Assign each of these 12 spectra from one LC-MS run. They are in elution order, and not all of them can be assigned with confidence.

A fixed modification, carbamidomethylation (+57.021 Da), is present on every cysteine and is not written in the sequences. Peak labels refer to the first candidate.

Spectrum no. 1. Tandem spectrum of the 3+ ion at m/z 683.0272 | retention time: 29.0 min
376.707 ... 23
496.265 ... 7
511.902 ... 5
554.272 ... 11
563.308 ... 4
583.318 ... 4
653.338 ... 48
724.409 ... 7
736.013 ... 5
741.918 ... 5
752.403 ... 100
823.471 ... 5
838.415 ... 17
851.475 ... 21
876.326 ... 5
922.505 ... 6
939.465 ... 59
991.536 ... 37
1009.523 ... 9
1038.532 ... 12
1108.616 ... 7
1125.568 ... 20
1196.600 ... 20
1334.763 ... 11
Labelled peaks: 376.707 -> b7++, 496.265 -> b10-H2O++, 554.272 -> b5, 563.308 -> y5, 653.338 -> b6, 724.409 -> a7, 752.403 -> b7, 838.415 -> y8, 851.475 -> b8, 922.505 -> b9, 939.465 -> y9, 991.536 -> b10-H2O, 1038.532 -> y10, 1108.616 -> b11, 1125.568 -> y11, 1196.600 -> y12
Potential peptides:
- RNPDAVVVASVTSTSTVESK (very likely, 90%)

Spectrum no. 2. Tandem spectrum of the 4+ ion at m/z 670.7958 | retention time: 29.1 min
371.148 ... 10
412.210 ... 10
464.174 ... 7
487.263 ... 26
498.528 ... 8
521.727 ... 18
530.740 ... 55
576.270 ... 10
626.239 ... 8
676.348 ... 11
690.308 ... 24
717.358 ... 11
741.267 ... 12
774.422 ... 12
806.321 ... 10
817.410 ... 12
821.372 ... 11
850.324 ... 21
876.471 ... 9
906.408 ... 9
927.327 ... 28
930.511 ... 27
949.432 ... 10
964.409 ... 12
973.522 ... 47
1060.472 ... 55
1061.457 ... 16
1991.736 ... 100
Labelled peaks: 530.740 -> y9-H2O++, 626.239 -> b7, 741.267 -> b8, 927.327 -> b10, 949.432 -> y8, 1060.472 -> y9-H2O, 1061.457 -> y9-NH3
Potential peptides:
- SAASVDADADLSSSTSLETEEDEKAK and an aluminium ion in place of three protons (+23.958 Da), position not fixed by the fragments (toss-up, 40%)
- something unlisted (toss-up, 60%)

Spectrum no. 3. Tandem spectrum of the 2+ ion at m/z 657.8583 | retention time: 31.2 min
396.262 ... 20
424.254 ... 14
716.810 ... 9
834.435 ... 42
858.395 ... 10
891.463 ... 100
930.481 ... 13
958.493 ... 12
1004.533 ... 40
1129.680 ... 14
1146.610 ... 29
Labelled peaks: 396.262 -> a5, 424.254 -> b5, 834.435 -> y7, 891.463 -> y8, 1004.533 -> y9, 1146.610 -> y11
Potential peptides:
- APAALGPYS(+27.99)QAIK (long shot, 35%)
- something unlisted (likely, 65%)

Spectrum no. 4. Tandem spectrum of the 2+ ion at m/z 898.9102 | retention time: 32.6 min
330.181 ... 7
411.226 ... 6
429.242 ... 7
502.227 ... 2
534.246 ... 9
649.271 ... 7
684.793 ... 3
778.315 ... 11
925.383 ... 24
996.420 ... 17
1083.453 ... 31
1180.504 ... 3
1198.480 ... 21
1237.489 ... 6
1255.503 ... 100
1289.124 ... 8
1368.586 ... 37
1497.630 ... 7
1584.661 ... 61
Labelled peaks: 411.226 -> b4-H2O, 534.246 -> y4, 649.271 -> y5, 684.793 -> y12++, 778.315 -> y6, 925.383 -> y7, 996.420 -> y8, 1083.453 -> y9, 1198.480 -> y10, 1237.489 -> y11-H2O, 1255.503 -> y11, 1368.586 -> y12, 1497.630 -> y13, 1584.661 -> y14
Potential peptides:
- VISELGDSAFEDQCGR(+14.02) (likely, 70%)
- VISELGDSAFED(+14.02)QCGR (long shot, 15%)
- something unlisted (long shot, 15%)
Localization is not certain.

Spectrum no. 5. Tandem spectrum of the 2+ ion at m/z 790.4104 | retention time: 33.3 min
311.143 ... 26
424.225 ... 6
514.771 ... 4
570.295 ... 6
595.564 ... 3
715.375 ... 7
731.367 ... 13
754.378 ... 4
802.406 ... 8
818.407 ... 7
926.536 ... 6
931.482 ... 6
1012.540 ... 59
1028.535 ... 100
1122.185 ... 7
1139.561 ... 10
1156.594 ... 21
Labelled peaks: 424.225 -> b3, 514.771 -> y10++, 731.367 -> y7, 818.407 -> y8, 931.482 -> y9, 1028.535 -> y10, 1139.561 -> y11-NH3, 1156.594 -> y11
Potential peptides:
- FYIQPLSP(+15.99)TEAAAR (long shot, 35%)
- something unlisted (likely, 65%)

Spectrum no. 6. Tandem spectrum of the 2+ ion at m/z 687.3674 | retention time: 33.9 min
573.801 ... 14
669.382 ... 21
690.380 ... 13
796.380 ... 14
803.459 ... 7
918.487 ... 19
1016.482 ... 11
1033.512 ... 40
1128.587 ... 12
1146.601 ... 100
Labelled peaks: 573.801 -> y10++, 690.380 -> y6, 803.459 -> y7, 918.487 -> y8, 1016.482 -> y9-NH3, 1033.512 -> y9, 1128.587 -> y10-H2O, 1146.601 -> y10
Potential peptides:
- NILDDLNEATKK (very likely, 90%)

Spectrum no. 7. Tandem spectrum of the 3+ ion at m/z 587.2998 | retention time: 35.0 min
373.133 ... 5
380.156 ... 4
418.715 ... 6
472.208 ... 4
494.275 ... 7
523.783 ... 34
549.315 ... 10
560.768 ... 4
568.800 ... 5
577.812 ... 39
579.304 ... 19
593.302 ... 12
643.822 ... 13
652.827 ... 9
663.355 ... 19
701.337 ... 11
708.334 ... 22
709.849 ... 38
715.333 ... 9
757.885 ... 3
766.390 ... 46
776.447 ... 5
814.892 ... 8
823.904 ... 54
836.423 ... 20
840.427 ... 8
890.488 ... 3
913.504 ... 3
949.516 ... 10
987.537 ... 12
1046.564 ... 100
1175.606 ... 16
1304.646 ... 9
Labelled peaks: 373.133 -> NEE internal, 418.715 -> y6++, 523.783 -> y8++, 579.304 -> y9-H2O++, 593.302 -> y4, 643.822 -> y10-H2O++, 652.827 -> y10++, 701.337 -> y11-NH3++, 708.334 -> y5, 709.849 -> y11++, 757.885 -> y12-NH3++, 766.390 -> y12++, 814.892 -> y13-H2O++, 823.904 -> y13++, 836.423 -> y6, 949.516 -> y7, 1046.564 -> y8, 1175.606 -> y9, 1304.646 -> y10
Potential peptides:
- LDLNEEPLKDW(+31.99)VTR (very likely, 85%)
- something unlisted (long shot, 15%)

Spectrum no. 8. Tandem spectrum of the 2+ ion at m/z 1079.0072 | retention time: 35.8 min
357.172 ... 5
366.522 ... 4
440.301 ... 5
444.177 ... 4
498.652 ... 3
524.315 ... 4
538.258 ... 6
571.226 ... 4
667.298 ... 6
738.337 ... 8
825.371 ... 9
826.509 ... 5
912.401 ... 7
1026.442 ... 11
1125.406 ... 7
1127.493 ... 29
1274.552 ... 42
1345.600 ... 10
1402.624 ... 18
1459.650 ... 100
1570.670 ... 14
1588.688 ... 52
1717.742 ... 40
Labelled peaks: 538.258 -> y4, 667.298 -> y5, 738.337 -> y6, 825.371 -> y7, 912.401 -> y8, 1026.442 -> y9, 1127.493 -> y10, 1274.552 -> y11, 1345.600 -> y12, 1402.624 -> y13, 1459.650 -> y14, 1570.670 -> y15-H2O, 1588.688 -> y15, 1717.742 -> y16
Potential peptides:
- VLNLEEGGAFTNSSAEDM(+31.99)LK (very likely, 85%)
- something unlisted (long shot, 15%)

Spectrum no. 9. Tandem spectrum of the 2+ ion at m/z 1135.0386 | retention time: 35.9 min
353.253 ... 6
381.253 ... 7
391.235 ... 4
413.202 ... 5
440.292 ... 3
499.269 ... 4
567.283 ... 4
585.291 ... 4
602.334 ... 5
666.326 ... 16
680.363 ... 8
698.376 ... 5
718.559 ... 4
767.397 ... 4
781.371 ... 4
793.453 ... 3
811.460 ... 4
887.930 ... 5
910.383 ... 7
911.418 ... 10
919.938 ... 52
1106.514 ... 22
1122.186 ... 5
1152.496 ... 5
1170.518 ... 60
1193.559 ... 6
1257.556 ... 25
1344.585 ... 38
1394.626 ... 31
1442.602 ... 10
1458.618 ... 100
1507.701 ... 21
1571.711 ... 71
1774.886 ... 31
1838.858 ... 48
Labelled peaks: 381.253 -> PGLI internal, 391.235 -> y3, 413.202 -> b4-H2O, 567.283 -> b6-H2O, 585.291 -> b6, 666.326 -> y5, 680.363 -> b7-H2O, 698.376 -> b7, 793.453 -> b8-H2O, 811.460 -> b8, 911.418 -> y16-NH3++, 919.938 -> y16++, 1152.496 -> y9-H2O, 1170.518 -> y9, 1257.556 -> y10, 1344.585 -> y11, 1458.618 -> y12, 1571.711 -> y13, 1838.858 -> y16
Potential peptides:
- LTESPGLINSSPYEDGW(+31.99)MIK (likely, 75%)
- LTESPGLINSSPYEDGWM(+31.99)IK (long shot, 10%)
- something unlisted (long shot, 15%)
Localization is not certain.

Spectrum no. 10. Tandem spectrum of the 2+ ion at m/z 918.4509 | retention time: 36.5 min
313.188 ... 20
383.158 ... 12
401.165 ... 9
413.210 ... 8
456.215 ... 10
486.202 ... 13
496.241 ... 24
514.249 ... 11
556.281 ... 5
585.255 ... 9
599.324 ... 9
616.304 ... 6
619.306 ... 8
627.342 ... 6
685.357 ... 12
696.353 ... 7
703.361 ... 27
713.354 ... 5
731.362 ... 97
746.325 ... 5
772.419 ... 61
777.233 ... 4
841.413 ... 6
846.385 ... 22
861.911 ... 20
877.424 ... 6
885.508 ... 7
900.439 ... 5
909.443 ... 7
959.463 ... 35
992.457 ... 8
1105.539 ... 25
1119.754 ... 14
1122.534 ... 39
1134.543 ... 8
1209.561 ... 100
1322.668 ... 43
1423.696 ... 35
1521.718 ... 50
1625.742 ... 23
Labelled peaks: 401.165 -> PDST internal, 413.210 -> b4, 496.241 -> b5-H2O, 514.249 -> b5, 585.255 -> PS(+27.99)TGDV internal, 616.304 -> y6-H2O, 627.342 -> b6, 696.353 -> b7-H2O, 713.354 -> y7-H2O, 731.362 -> y7, 846.385 -> y8, 861.911 -> y16++, 877.424 -> b8, 909.443 -> precursor-H2O++, 959.463 -> y9, 1105.539 -> b10, 1122.534 -> y10, 1209.561 -> y11, 1322.668 -> y12, 1423.696 -> y13, 1625.742 -> y15
Potential peptides:
- LPDSTLSYLDPS(+27.99)TGDVK (toss-up, 60%)
- LPDSTLSYLDPST(+27.99)GDVK (long shot, 25%)
- something unlisted (long shot, 15%)
Localization is not certain.

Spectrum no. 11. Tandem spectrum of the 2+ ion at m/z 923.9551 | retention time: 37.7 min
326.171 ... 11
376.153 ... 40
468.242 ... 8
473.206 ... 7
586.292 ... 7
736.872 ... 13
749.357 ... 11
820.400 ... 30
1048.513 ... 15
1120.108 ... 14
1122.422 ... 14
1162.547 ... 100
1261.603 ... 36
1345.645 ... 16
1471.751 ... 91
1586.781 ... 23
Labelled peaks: 326.171 -> IDP internal, 376.153 -> b3, 468.242 -> y4, 473.206 -> b4, 586.292 -> b5, 749.357 -> y6, 820.400 -> y7, 1048.513 -> y9, 1162.547 -> y10, 1471.751 -> y13, 1586.781 -> y14
Potential peptides:
- M(+15.99)IDPLVNDLAQH(+15.99)YTGK (likely, 70%)
- something unlisted (long shot, 30%)

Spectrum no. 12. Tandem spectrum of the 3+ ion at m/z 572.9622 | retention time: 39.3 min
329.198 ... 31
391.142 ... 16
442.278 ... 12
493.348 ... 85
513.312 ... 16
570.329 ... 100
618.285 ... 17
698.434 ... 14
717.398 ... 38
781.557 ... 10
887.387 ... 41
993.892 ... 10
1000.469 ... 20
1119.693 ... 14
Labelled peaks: 329.198 -> y3, 442.278 -> y4, 513.312 -> y5, 570.329 -> y6, 618.285 -> b5, 717.398 -> y7, 887.387 -> b8, 1000.469 -> b9
Potential peptides:
- KDW(+31.99)GVPGDLFGALPGR (long shot, 35%)
- something unlisted (likely, 65%)

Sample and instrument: Source organism: Arabidopsis thaliana. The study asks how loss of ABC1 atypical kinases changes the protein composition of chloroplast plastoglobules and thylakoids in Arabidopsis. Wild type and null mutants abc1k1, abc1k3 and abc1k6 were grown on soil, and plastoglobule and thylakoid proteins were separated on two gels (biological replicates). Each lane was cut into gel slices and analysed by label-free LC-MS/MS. Sample conditions: strain: Col-0; time: 2.5 weeks growth; medium: soil, 16 hour photoperiod. The peptides come from proteins digested with trypsin. Spectra from Q Exactive.